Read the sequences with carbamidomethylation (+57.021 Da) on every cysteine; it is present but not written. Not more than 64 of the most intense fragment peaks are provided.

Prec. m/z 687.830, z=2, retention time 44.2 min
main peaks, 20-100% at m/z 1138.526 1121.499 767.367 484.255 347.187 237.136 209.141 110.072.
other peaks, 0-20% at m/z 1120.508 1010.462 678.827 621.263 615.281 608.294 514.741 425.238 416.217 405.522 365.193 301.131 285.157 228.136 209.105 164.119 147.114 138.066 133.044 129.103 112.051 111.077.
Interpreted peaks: 147.114 = y1+ +K; 347.187 = y3+ +AE; 484.255 = y4+ +H; 767.367 = y7+ +PAD; 1010.462 = y9+ +GW; 1138.526 = y10+ +Q; 237.136 = b2+ +HV; 365.193 = b3+ +Q; 608.294 = b5+ +GW; 514.741 = b9++; 129.103 = y1-H2O+; 1120.508 = y10-H2O+; 1121.499 = y10-NH3+; 209.141 = a2+; 678.827 = prec-H2O++; 209.105 = internal HA; 228.136 = internal VQ; 285.157 = internal VQG; 621.263 = internal PADHAE; 110.072 = imm(H); 111.077 = imm(H) 13C
Potential peptides: {"HVQGWPADHAEK": "almost certain"}
Modifications: none | Elemental formula: C61H87N19O18 | Theoretical neutral mass: 1373.6476 Da | Bonds covered: 6 of 11 | Protein: WW domain-containing adapter protein with coiled-coil (WAC, Q9BTA9) | Location: 570-581

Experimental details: The material is from Homo sapiens. Ion dissociation was performed by HCD.